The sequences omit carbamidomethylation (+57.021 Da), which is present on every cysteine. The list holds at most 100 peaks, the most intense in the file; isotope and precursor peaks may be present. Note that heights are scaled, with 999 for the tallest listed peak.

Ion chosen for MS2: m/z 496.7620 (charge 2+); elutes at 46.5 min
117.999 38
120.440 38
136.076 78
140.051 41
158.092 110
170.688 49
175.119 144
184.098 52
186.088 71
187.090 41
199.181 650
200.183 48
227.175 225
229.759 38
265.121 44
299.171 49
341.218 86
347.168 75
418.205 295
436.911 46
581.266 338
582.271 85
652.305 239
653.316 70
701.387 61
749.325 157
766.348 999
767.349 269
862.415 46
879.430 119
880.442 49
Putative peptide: LLNAYAGDR 99%
Chemical formula: C43H69N13O14
Calculated monoisotopic mass: 991.5087 Da
Error: +0.8 ppm
Neutral mass: 991.509 Da
Order not shown by the fragments: G7-D8
Peak identities: 175.119 -> y1 +R, 347.168 -> y3 +GD, 418.205 -> y4 +A, 581.266 -> y5 +Y, 652.305 -> y6 +A, 766.348 -> y7 +N, 879.430 -> y8 +L, 227.175 -> b2 +LL, 341.218 -> b3 +N, 158.092 -> y1-17, 749.325 -> y7-17, 199.181 -> a2, 186.088 -> internal NA, 299.171 -> internal LNA, 136.076 -> immonium Y, 200.183 -> a2 M+1, 582.271 -> y5 M+1, 767.349 -> y7 M+1

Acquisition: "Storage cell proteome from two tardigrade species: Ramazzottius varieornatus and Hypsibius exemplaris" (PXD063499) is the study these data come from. Species in the dataset: Ramazzottius varieornatus and Hypsibius exemplaris. Sample details: material: storage cells; treatment: starved 48 h. Peptides were produced with trypsin as the protease. For these measurements the instrument was Orbitrap Exploris 480 and fragmentation was done by HCD.